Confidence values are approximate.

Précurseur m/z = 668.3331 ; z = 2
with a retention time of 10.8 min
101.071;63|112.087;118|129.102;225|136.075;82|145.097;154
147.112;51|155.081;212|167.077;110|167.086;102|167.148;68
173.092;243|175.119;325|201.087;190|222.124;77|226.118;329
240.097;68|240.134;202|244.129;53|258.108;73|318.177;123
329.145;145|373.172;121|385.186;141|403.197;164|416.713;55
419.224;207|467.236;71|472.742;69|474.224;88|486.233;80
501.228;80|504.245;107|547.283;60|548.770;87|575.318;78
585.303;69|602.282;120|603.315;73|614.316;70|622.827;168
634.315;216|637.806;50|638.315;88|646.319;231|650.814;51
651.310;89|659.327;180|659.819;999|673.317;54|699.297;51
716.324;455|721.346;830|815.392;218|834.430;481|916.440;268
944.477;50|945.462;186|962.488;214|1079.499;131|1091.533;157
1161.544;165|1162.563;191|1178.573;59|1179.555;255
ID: [-17.0265]-QKYTVNQC[+57.0215]RR (confidence 95%)
Monoisotopic mass: 1334.6514 Da
Mass error: +0.2 ppm
Protein match: Ceruloplasmin (CP, P00450)
Organism: Homo sapiens
Order taken from the database: Q1-K2, N6-R9
Peak assignments:
  101.071 immonium Q
  112.087 immonium R-NH3
  136.075 immonium Y
  175.119 y(1)
  222.124 b(2)-H2O
  240.134 b(2)
  385.186 b(3)-H2O
  403.197 b(3)
  416.713 y(6)++
  467.236 y(7)++
  474.224 y(3)-NH3
  486.233 b(4)-H2O
  504.245 b(4)
  548.770 y(8)++
  575.318 a(5)
  585.303 b(5)-H2O
  602.282 y(4)-NH3
  603.315 b(5)
  659.327 parent-H2O++
  659.819 parent-NH3++
  716.324 y(5)-NH3
  815.392 y(6)-NH3
  916.440 y(7)-NH3
  1079.499 y(8)-NH3
  1161.544 b(9)
Probable co-eluting peptide: ATAEQISSQTGNK/2 at m/z 667.83, with y(1) 147.112, b(2) 173.092, b(3) 244.129, y(3) 318.177, b(4) 373.172, y(4) 419.224, b(5) 501.228, y(5) 547.283, b(6) 614.316, y(6) 634.315, y(7) 721.346, y(8) 834.430, y(9) 962.488, y(10) 1091.533, y(11) 1162.563

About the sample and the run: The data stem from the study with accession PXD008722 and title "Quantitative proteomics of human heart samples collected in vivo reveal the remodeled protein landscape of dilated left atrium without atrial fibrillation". Material from Homo sapiens was analysed. Experimental condition: material: right atrium biopsy; clinical group: mitral valve regurgitation; fraction: 1. The digest was prepared with trypsin. Note that the data were acquired on Q Exactive with HCD fragmentation.